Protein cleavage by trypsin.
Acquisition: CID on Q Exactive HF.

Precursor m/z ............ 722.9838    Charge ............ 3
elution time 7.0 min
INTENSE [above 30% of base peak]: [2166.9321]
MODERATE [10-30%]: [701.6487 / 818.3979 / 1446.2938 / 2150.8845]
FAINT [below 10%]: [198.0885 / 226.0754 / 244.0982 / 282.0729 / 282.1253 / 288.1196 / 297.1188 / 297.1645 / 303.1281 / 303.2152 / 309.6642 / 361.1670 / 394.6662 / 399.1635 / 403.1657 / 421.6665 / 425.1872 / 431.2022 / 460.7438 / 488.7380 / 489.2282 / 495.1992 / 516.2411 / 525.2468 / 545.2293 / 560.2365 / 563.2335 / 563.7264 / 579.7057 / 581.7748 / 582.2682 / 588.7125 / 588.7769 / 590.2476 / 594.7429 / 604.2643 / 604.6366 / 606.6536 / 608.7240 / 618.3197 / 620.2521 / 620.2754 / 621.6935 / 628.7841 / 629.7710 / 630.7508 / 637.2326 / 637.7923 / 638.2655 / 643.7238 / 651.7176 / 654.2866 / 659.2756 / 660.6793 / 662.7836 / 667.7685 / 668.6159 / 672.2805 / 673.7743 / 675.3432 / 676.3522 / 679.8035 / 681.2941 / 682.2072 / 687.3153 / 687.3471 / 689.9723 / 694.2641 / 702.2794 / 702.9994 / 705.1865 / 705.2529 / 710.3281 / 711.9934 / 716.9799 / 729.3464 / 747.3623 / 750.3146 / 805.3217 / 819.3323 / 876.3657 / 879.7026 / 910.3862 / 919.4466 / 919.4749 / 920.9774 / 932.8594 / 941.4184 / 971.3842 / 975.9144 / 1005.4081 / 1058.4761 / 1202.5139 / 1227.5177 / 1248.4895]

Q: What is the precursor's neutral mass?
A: 2165.930 Da, obtained as 3 × (m/z − 1.00728).

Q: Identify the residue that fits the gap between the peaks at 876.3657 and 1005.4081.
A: Gap of 129.0424 observed, consistent with residue mass 129.0426 for glutamate (E).

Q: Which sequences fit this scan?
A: (+57.02)-RM(+15.99)QNDSAENETAEGEEKR
How sure: 0.85

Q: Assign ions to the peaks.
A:
- precursor, 2166.9321
- y7, 818.3979
- precursor-CH4SO+++, 701.6487
- b10, 1248.4895
- y8, 919.4466
- y5, 618.3197
- y6, 747.3623
- b6, 805.3217
- b7, 876.3657
- y2, 303.2152
- y6-H2O, 729.3464
- y9-NH3++, 516.2411
- precursor-H2O+++, 716.9799
- y5++, 309.6642
- b8, 1005.4081
- b12-NH3++, 702.2794
- y10++, 581.7748
- b2, 361.1670
- b6++, 403.1657
- b16++, 932.8594
- b2-CH4SO, 297.1645
- b9++, 560.2365
- SAE internal, 288.1196
- b3, 489.2282

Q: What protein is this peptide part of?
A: Caldesmon 1 (Cald1, E9QA15), residues 136 to 153.

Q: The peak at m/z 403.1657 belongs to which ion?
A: The signal at m/z 403.1657 corresponds to b6++, namely the first 6 residues (RMQNDS), charge 2+.

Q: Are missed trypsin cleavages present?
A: 2, on the C-terminal side of R1 and K17.